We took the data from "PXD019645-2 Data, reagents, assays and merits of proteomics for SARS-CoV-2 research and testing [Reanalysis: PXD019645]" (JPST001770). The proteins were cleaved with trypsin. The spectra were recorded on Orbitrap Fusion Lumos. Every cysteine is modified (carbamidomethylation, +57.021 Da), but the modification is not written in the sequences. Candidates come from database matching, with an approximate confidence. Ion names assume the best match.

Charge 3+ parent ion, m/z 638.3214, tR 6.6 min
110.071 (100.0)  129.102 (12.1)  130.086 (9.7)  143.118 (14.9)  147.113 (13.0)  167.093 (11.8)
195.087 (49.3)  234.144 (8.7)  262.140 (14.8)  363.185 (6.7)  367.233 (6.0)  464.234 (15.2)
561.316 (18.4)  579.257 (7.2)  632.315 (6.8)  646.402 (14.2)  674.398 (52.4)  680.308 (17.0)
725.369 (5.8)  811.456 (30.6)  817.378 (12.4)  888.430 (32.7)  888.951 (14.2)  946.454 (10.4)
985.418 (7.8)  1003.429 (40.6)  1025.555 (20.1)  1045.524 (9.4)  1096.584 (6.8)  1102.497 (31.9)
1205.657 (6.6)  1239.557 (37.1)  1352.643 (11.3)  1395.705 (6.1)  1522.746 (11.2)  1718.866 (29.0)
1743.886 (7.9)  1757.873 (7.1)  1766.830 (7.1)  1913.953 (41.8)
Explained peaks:
y1 +K 147.113
y2 +D 262.140
y3 +T 363.185
y4 +T 464.234
y5 +D 579.257
y6 +T 680.308
y9 +DAH 1003.429
y10 +V 1102.497
y11 +H 1239.557
y12 +L 1352.643
y14 +GL 1522.746
y16 +PV 1718.866
b2 +HG 195.087
b6 561.316
b7 +L 674.398
b8 +H 811.456
b10 +VD 1025.555
b11 +A 1096.584
b14++ +HTD 725.369
b17 +TTD 1766.830
y1-H2O 129.102
y1-NH3 130.086
y9-H2O 985.418
y17-H2O 1757.873
a2 167.093
a7 646.402
precursor-H2O+++ 632.315
internal PVGL 367.233
imm. H 110.071
Proposed peptides:
1. HGPVGLLHVDAHTDTTDK: 0.99
Formula: C82H129N25O28
Precursor error: -0.8 ppm
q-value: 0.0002
Neutral mass: 1911.942 Da
Order taken from the database: H1-G2, P3-V4, G5-L6